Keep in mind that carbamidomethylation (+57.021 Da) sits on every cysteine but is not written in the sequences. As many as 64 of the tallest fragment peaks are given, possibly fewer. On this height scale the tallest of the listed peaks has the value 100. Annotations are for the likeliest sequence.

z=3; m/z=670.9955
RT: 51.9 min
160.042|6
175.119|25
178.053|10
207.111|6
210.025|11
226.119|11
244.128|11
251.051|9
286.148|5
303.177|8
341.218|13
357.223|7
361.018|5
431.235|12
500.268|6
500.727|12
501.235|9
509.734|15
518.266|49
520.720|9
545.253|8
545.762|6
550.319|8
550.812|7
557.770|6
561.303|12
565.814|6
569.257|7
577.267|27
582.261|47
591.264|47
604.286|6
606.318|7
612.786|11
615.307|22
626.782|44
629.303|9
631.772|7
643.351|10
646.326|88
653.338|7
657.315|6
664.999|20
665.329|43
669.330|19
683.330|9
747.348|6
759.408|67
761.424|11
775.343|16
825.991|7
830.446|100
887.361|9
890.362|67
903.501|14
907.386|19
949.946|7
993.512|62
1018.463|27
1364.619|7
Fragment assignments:
y1	175.119
internal DK	244.128
y2-NH3	286.148
y2	303.177
b3	357.223
y3	431.235
b8-H2O++	500.727
y4-NH3	501.235
b8++	509.734
y4	518.266
y9++	561.303
b9-H2O++	582.261
b9++	591.264
y14+++	604.286
b5	615.307
b10++	626.782
y5-NH3	629.303
y5	646.326
b11++	683.330
b12++	747.348
y6	759.408
b6	775.343
y7	830.446
b7	890.362
y8	993.512
b8	1018.463
Candidates, best first: {"ISREECDKYALQSQQR": "very high, 99%"}
Mods: only the fixed ones
Elemental formula: C82H135N27O30S
Monoisotopic mass: 2009.9589 Da
Precursor mass error: +2.9 ppm
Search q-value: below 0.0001
Protein match: 3-ketoacyl-CoA thiolase, mitochondrial (ACAA2, P42765)
Protein positions: 174-189
Protein's organism: Homo sapiens
Order not shown by the fragments: I1-S2

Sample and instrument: The study covers Homo sapiens and Mus musculus. Cleavage enzyme: trypsin. The measurements were made on Q Exactive.